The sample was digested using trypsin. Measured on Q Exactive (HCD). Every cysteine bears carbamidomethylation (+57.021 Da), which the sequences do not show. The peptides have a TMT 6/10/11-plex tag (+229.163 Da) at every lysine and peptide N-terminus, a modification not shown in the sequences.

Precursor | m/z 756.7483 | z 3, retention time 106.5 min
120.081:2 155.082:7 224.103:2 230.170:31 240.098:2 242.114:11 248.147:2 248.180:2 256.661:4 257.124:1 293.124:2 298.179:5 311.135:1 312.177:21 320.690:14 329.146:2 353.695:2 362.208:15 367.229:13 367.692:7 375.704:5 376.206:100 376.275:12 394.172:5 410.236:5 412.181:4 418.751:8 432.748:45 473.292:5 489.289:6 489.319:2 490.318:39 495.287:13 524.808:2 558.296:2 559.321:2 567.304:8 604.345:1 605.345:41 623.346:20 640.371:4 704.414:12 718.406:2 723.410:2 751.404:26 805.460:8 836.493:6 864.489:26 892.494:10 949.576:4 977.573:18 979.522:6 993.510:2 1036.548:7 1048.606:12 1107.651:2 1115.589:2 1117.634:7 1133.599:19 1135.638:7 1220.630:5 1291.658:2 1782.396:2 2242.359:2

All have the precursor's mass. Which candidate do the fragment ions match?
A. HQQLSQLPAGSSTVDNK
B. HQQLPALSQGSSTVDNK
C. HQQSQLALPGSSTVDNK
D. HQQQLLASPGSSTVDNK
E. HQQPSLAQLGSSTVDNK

D
Matched ions (b and y): 13 for A, 13 for B, 16 for C, 26 for D and 13 for E.

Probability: 99%
Explained peaks:
376.275,y_1
490.318,y_2
605.345,y_3
704.414,y_4
805.460,y_5
892.494,y_6
979.522,y_7
1036.548,y_8
1133.599,y_9
567.304,y_9^2
1220.630,y_10
1291.658,y_11
367.229,b_1
495.287,b_2
248.147,b_2^2
623.346,b_3
312.177,b_3^2
751.404,b_4
376.206,b_4^2
864.489,b_5
432.748,b_5^2
977.573,b_6
489.289,b_6^2
1048.606,b_7
524.808,b_7^2
1135.638,b_8
473.292,y_2-NH3
1115.589,y_9-H2O
558.296,y_9-H2O^2
367.692,b_4-NH3^2
1117.634,b_8-H2O
559.321,b_8-H2O^2
723.410,a_4
836.493,a_5
949.576,a_6
1107.651,a_8
155.082,int PG
224.103,int SPG-H2O
242.114,int SPG
257.124,int QQ
329.146,int VDN
230.170,intact tag